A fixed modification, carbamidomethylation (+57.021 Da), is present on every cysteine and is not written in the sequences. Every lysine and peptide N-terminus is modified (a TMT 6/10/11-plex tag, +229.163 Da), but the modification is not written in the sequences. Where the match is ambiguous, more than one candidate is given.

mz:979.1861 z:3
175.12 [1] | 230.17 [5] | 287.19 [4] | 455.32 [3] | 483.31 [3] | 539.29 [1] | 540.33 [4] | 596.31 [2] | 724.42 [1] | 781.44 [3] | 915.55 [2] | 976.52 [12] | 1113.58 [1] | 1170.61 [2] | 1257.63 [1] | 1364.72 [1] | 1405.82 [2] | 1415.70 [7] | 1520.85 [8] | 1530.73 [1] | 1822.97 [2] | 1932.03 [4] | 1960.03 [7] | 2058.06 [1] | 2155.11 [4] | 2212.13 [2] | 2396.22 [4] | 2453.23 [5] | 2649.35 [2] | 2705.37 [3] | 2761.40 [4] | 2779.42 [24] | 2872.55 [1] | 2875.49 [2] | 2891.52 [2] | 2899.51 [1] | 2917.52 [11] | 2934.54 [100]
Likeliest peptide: GPVGPSGPP[Oxidation]GKDGTSGHP[Oxidation]GPIGPP[Oxidation]GPR, 60%
Assigned peaks: 175.12 is y1; 230.17 is tag ion; 287.19 is b1; 455.32 is a3; 483.31 is b3; 539.29 is y5; 540.33 is b4; 596.31 is y6; 724.42 is b6; 781.44 is b7; 976.52 is y10; 1113.58 is y11; 1170.61 is y12; 1257.63 is y13; 1405.82 is b11; 1415.70 is y15; 1520.85 is b12; 1530.73 is y16; 1822.97 is b16; 1932.03 is a17; 1960.03 is b17; 2058.06 is y19; 2155.11 is y20; 2212.13 is y21; 2396.22 is y23; 2453.23 is y24; 2649.35 is y26

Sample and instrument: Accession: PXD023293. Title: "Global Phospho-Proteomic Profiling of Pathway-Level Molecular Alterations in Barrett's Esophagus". organism=Homo sapiens. Sample conditions: material: esophageal biopsy; multiplexed: Barrett's esophagus, paired adjacent normal and non-Barrett's control biopsies. Proteolytic enzyme: trypsin. Source instrument: Q Exactive HF-X. Peaks come from MaxQuant's processed lists, in which most multiply charged fragments are given as 1+.